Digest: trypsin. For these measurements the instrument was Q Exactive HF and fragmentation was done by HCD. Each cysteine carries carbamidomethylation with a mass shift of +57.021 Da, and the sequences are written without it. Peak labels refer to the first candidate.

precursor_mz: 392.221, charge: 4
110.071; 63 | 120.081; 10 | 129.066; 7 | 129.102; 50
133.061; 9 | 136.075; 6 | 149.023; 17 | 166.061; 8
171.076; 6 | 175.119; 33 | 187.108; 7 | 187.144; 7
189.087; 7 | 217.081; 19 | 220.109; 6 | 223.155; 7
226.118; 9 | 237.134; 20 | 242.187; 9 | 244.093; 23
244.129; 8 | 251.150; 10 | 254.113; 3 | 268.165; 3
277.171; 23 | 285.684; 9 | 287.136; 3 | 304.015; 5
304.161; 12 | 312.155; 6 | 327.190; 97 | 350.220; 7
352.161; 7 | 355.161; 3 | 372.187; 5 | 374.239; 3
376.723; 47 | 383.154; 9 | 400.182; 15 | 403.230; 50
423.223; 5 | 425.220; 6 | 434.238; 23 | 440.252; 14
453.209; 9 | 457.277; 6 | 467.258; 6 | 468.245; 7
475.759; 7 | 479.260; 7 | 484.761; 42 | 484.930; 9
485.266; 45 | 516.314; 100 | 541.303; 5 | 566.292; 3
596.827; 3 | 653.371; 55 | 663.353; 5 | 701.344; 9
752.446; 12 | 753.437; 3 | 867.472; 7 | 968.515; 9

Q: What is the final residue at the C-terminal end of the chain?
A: Arginine, written R.

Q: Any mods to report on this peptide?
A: The answer is no.

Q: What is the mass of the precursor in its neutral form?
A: 1564.855 Da; that is (m/z − 1.00728) times 4.

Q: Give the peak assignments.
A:
imm(H) 110.071
y1 175.119
TD-CO internal 189.087
TD internal 217.081
HL-CO internal 223.155
VH internal 237.134
b2 242.187
DQ internal 244.093
KD internal 244.129
HL internal 251.150
y2-NH3 287.136
y2 304.161
y5++ 327.190
VHL internal 350.220
DVH internal 352.161
KDQ internal 372.187
y6++ 376.723
y3 403.230
y7++ 434.238
TDVH internal 453.209
b4-H2O 467.258
b4-NH3 468.245
y8-H2O++ 475.759
HLVE internal 479.260
y8++ 484.761
y12+++ 484.930
y8++ iso1 485.266
y4 516.314
y9++ 541.303
y5 653.371
y6 752.446
y7 867.472
y8 968.515

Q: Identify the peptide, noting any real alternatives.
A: IKDQITDVHLVER
Reliability: 99%